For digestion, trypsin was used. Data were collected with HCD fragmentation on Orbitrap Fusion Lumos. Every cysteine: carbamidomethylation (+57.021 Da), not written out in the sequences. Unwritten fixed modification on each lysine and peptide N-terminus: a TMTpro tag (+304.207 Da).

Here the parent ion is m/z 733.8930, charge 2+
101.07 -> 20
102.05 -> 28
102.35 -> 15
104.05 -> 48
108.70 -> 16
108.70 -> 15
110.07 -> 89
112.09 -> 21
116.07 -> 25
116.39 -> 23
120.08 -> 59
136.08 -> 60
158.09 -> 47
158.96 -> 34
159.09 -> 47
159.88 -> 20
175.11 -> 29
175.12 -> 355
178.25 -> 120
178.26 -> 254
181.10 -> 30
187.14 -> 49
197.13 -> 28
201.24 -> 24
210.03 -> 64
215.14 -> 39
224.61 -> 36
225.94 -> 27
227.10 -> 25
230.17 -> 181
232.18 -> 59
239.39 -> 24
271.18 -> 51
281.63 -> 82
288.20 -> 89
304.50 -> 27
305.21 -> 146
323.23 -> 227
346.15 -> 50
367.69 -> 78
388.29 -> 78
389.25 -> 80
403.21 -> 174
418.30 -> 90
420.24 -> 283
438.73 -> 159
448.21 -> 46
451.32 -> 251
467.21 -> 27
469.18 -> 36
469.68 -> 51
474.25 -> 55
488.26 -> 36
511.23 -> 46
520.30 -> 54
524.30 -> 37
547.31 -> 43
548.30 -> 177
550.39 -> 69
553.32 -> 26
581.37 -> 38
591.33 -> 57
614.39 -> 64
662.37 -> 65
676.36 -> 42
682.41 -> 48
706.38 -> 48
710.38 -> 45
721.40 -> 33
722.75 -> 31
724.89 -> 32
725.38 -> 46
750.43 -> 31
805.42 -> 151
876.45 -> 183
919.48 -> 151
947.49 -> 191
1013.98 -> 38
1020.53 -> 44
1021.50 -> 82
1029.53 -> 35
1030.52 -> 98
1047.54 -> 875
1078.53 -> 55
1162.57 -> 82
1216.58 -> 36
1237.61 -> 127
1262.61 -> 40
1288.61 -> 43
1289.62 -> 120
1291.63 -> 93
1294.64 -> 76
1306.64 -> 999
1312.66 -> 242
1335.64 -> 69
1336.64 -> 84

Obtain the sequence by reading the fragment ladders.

For the precursor at m/z 733.8930 in charge state 2+, the neutral mass is 1465.771 Da.

y ions: C-terminus first, starting mass water plus a proton (19.018):
y1 175.12: +156.10 = R
y2 288.20: +113.08 = L/I
y3 389.25: +101.05 = T
y5 591.33: +202.08 = a gap that could be A + M, or T + T
y6 662.37: +71.04 = A
y8 919.48: +257.11 = a gap that could be A + W, or E + Q
y9 1047.54: +128.06 = Q
The last y ion falls 419.24 short of MH+, which corresponds to D with the terminal +304.21

b fragments, read from the N-terminus, starting with one proton (1.007):
b1 420.24: +419.23 = D with the terminal +304.21
b2 548.30: +128.06 = Q
b4 805.42: +257.12 = a gap that could be A + W, or E + Q
b5 876.45: +71.03 = A
b6 947.49: +71.04 = A
b7 1078.53: +131.04 = M
Spacing between the final b ion and MH+ minus water: 370.24 = an unread stretch

Sequence with mass gaps: DQ[gap 257.12]AAMTLR. Read L as L or I.

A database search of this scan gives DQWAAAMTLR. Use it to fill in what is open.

Gap 257.12 -> WA (257.116)
Its calculated mass is 1465.767 Da, and the precursor gives 1465.771.

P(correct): 0.99
Ions assigned: 101.07 imm Q, 104.05 imm M, 112.09 imm R-NH3, 158.09 y1-NH3, 159.09 imm W, 175.12 y1, 271.18 y2-NH3, 288.20 y2, 305.21 tag ion, 389.25 y3, 420.24 b1, 548.30 b2, 591.33 y5, 662.37 y6, 706.38 a3, 724.89 precursor-H2O^2, 725.38 precursor-NH3^2, 805.42 b4, 876.45 b5, 919.48 y8, 947.49 b6, 1029.53 y9-H2O, 1030.52 y9-NH3, 1047.54 y9, 1078.53 b7